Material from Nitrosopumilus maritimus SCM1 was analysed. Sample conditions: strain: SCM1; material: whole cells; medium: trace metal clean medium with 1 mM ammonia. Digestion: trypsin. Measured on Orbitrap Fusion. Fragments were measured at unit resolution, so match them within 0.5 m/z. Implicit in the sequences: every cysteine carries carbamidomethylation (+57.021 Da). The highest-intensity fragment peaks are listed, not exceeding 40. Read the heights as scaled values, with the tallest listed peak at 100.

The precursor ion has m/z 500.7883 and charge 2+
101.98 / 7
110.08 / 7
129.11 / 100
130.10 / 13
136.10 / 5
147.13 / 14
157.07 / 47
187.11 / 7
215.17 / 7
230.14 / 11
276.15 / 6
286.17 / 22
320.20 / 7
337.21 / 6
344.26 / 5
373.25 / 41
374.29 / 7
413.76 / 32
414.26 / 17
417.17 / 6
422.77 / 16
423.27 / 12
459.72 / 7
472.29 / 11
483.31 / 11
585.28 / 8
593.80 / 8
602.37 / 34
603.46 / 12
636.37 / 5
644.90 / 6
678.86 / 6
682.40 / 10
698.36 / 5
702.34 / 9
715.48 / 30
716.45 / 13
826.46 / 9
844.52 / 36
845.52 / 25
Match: GVEITKPEK (99%)
Modified residues: none
Calculated mass: 999.5601 Da
Mass error: +2.0 ppm
Matched intensity: 75%
Bond coverage: 6 of 8
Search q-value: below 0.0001
Protein match: Glyoxalase/bleomycin resistance protein/dioxygenase (Nmar_1439, A9A3S3)
Protein positions: 101-109
Labelled peaks:
101.98 / 7 = n/a
110.08 / 7 = n/a
129.11 / 100 = a2
130.10 / 13 = n/a
136.10 / 5 = n/a
147.13 / 14 = y1
157.07 / 47 = b2
187.11 / 7 = n/a
215.17 / 7 = n/a
230.14 / 11 = n/a
276.15 / 6 = y2
286.17 / 22 = b3
320.20 / 7 = n/a
337.21 / 6 = n/a
344.26 / 5 = n/a
373.25 / 41 = y3
374.29 / 7 = y3 iso1
413.76 / 32 = y7-H2O++
414.26 / 17 = n/a
417.17 / 6 = n/a
422.77 / 16 = y7++
423.27 / 12 = n/a
459.72 / 7 = n/a
472.29 / 11 = y8++ or a5
483.31 / 11 = y4-H2O
585.28 / 8 = y5-NH3
593.80 / 8 = n/a
602.37 / 34 = y5
603.46 / 12 = y5 iso1
636.37 / 5 = n/a
644.90 / 6 = n/a
678.86 / 6 = n/a
682.40 / 10 = n/a
698.36 / 5 = y6-NH3
702.34 / 9 = n/a
715.48 / 30 = y6
716.45 / 13 = y6 iso1
826.46 / 9 = y7-H2O or a8
844.52 / 36 = y7
845.52 / 25 = y7 iso1